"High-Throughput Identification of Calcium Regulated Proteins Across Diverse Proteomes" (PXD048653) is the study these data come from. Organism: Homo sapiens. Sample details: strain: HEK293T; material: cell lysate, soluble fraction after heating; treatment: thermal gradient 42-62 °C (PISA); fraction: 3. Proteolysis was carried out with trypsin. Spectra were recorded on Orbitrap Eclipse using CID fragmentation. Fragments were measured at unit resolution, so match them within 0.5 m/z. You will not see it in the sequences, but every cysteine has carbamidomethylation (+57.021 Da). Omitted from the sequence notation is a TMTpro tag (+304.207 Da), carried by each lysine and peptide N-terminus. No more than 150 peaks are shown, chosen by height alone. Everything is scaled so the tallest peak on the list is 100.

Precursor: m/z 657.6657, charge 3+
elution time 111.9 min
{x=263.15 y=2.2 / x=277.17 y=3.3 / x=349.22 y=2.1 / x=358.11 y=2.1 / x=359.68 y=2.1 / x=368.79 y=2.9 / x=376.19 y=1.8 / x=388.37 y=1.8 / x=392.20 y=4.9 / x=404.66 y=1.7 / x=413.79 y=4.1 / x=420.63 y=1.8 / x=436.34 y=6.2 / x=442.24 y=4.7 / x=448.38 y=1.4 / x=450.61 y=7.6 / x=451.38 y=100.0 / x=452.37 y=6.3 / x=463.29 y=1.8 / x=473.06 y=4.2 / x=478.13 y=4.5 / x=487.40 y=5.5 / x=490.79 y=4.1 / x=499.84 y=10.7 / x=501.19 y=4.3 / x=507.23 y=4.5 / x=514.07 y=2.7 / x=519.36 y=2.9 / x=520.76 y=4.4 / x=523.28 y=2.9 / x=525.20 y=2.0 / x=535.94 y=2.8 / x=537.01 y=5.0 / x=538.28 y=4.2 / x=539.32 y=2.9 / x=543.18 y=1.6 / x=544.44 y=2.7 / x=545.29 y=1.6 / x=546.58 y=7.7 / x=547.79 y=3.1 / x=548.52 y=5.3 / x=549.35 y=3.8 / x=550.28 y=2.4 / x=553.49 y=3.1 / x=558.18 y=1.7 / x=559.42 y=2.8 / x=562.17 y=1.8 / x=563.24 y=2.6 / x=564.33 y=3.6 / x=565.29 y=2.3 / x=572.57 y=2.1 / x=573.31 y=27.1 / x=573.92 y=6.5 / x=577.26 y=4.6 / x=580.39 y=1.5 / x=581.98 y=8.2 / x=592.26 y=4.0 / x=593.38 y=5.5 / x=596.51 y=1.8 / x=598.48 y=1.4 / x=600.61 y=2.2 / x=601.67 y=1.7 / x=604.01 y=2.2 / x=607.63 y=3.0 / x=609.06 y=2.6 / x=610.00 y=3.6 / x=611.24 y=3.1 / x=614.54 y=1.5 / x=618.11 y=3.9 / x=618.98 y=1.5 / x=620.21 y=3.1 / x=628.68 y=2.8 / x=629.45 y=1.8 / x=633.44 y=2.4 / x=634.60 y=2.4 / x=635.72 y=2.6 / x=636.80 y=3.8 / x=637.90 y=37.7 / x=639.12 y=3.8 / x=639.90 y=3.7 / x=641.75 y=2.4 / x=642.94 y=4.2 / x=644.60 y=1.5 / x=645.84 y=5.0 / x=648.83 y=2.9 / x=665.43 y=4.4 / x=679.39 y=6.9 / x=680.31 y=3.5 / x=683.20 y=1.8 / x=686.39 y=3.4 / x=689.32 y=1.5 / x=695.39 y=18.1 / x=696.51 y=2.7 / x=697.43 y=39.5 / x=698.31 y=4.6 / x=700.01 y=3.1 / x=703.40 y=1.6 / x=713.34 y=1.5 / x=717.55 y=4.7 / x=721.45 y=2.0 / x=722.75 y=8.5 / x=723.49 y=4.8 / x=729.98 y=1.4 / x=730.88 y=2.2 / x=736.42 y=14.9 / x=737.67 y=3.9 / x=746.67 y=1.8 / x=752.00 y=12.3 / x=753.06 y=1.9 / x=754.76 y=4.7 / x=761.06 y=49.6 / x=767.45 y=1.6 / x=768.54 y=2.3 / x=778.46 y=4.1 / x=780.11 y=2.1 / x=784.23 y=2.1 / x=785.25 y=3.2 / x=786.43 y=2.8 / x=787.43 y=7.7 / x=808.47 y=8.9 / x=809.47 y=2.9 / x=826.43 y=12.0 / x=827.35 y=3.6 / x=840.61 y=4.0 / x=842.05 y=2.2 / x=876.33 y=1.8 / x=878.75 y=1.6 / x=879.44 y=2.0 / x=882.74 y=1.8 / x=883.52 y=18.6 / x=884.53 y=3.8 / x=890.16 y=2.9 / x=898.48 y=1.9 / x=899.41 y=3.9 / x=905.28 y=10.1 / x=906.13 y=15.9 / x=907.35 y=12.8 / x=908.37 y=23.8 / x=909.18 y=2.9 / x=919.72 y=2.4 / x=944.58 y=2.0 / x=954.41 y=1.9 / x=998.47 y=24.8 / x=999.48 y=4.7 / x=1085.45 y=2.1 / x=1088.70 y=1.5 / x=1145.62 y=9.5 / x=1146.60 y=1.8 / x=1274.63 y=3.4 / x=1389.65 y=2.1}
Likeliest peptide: MAGTAFDFEN[Deamidated]MK
Est. probability: 99%
Next best: none found
Molecular formula: C75[13C]14H137N15[15N]4O26S2
Monoisotopic mass: 1969.9775 Da
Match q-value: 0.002
Source protein: Rab GDP dissociation inhibitor alpha (GDI1, P31150)
Location: 424-435
Peak annotations: 451.38 y(1), 697.43 y(3), 826.43 y(4), 436.34 b(1), 507.23 b(2), 665.43 b(4), 736.42 b(5), 883.52 b(6), 998.47 b(7), 499.84 b(7) 2+, 1145.62 b(8), 573.31 b(8) 2+, 1274.63 b(9), 637.90 b(9) 2+, 1389.65 b(10), 761.06 b(11) 2+, 808.47 y(4)-H2O, 752.00 b(11)-H2O 2+, 695.39 b(10) 2+ or y(9)-H2O 2+, 452.37 y(1) isotope, 698.31 y(3) isotope, 827.35 y(4) isotope, 884.53 b(6) isotope, 999.48 b(7) isotope, 1146.60 b(8) isotope